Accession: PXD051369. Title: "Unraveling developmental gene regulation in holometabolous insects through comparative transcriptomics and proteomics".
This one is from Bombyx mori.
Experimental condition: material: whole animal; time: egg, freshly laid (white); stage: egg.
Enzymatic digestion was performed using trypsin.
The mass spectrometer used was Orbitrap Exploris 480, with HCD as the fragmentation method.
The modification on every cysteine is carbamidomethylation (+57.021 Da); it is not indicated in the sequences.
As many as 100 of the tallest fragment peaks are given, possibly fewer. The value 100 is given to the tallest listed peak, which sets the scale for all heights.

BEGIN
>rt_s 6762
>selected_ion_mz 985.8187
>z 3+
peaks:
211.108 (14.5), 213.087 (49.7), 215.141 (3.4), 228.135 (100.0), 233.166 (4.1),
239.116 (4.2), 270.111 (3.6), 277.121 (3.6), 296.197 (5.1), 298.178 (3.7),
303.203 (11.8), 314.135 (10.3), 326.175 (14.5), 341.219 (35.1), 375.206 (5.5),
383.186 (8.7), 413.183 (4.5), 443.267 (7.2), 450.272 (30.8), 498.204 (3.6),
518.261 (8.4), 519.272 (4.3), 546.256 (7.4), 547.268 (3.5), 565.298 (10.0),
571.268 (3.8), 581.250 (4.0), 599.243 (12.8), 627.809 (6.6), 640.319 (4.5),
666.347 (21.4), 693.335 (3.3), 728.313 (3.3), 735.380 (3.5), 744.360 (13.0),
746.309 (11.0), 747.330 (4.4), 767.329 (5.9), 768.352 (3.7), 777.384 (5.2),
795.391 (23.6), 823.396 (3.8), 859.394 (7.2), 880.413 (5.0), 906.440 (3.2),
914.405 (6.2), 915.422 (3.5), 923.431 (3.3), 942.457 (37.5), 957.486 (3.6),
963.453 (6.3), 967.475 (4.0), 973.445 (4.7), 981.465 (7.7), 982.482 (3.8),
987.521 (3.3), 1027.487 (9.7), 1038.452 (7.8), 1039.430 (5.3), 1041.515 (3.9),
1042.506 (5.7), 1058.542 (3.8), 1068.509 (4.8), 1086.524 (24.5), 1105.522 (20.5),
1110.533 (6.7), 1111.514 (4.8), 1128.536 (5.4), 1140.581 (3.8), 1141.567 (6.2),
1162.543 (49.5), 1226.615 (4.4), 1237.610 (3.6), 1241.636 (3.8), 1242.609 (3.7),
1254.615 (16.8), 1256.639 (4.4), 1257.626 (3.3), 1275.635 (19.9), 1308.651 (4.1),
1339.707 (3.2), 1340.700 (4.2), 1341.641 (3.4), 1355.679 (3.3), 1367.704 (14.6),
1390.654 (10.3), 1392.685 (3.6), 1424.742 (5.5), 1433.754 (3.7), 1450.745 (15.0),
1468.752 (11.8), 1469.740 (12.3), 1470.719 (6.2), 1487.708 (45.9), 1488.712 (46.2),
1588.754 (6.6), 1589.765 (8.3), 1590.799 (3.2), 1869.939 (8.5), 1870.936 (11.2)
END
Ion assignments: {"303.203": "y3 +GVK", "450.272": "y4 +F", "565.298": "y5 +D", "666.347": "y6 +T", "795.391": "y7 +E", "942.457": "y8 +F", "1105.522": "y9 +Y", "1162.543": "y10 +G", "1275.635": "y11 +L", "1390.654": "y12 +D", "1487.708": "y13 +P", "744.360": "y13 2+", "1588.754": "y14 +T", "1869.939": "y17 +PAL", "228.135": "b2 +IN", "341.219": "b3 +L", "1086.524": "b10", "1254.615": "b12 +PA", "627.809": "b12 2+", "1367.704": "b13 +L", "1468.752": "b14 +T", "777.384": "y7-H2O", "1257.626": "y11-H2O", "211.108": "b2-NH3", "1068.509": "b10-H2O", "1450.745": "b14-H2O", "1226.615": "a12", "1339.707": "a13", "213.087": "PD internal", "215.141": "LT internal", "239.116": "HT internal", "277.121": "FE internal", "314.135": "TPD internal", "375.206": "NLF internal", "546.256": "PDLGY internal", "1340.700": "a13 13C", "1488.712": "y13 13C", "1589.765": "y14 13C", "1870.936": "y17 13C"}
Assignment: INLFGESSHTPALTPDLGYFETDFGVK
Estimated confidence: 0.99
Chemical formula: C136H199N31O43; Calculated monoisotopic mass: 2954.4338 Da; Precursor error: +0.2 ppm; Share of listed intensity explained: 69%; Bond coverage: 16 of 26; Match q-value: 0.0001; Measured neutral mass: 2954.434 Da; Order taken from the database: I1-N2, F4-T10, P11-A12, G25-K27